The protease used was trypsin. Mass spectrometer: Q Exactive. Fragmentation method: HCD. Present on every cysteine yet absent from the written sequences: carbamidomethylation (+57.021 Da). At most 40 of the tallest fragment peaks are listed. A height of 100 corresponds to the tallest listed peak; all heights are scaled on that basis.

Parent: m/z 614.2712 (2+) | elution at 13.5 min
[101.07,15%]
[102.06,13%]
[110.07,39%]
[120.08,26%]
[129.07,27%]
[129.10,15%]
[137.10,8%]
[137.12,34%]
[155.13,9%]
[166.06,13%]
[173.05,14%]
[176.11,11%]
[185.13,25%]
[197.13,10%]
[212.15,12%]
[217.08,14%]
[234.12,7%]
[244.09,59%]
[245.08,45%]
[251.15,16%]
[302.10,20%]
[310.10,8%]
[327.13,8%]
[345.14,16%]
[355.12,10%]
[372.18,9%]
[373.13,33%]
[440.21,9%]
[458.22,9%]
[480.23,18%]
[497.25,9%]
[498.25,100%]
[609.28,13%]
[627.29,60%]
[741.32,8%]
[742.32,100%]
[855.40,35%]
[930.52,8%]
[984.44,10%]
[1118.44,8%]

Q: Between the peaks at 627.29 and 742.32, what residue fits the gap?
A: Gap 115.03: aspartate (D), residue mass 115.03.

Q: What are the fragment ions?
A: y1 at 185.13, y4 at 498.25, y5 at 627.29, y6 at 742.32, y7 at 855.40, y8 at 984.44, b2 at 129.07, b3 at 244.09, b4 at 373.13, y5-H2O at 609.28, b4-H2O at 355.12, a2 at 101.07, a4 at 345.14, int GD at 173.05, int SE at 217.08, int DE at 245.08, int GDE at 302.10, immonium E at 102.06

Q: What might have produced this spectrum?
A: AGDEIDEPSER(+10)
Estimated confidence: 0.99

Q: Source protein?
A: Zinc finger protein 512 (ZNF512, Q96ME7), residues 228 to 238.